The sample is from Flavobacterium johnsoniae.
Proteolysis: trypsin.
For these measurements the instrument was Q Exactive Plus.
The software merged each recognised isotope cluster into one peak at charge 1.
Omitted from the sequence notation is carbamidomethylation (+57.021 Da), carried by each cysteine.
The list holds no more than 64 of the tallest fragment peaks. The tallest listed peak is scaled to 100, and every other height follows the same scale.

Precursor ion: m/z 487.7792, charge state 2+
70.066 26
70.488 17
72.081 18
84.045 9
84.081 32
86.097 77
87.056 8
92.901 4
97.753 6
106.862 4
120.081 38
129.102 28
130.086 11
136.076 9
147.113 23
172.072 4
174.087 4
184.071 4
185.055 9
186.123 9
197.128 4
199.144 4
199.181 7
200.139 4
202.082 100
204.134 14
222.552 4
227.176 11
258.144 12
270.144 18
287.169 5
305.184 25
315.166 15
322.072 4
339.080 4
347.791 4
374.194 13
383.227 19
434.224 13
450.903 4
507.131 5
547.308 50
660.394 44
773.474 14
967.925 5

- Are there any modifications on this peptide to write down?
  Nope.

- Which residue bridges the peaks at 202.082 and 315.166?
  The residue mass of leucine or isoleucine (L/I) is 113.084, which matches the gap of 113.084.

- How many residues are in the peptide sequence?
  9 residues.

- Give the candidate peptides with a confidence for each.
  SNIILETGK
Probability correct: 0.99

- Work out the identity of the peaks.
  84.05 -> Imm-E-H2O; 84.08 -> Imm-K-NH3; 86.10 -> Imm-L/I; 87.06 -> Imm-N; 129.10 -> y1-H2O; 130.09 -> y1-NH3; 147.11 -> y1; 174.09 -> a2; 184.07 -> b2-H2O; 185.06 -> b2-NH3; 186.12 -> y2-H2O; 199.18 -> internal-II-CO; 202.08 -> b2; 204.13 -> y2; 227.18 -> internal-II; 287.17 -> a3; 305.18 -> y3; 315.17 -> b3; 434.22 -> y4; 547.31 -> y5; 660.39 -> y6; 773.47 -> y7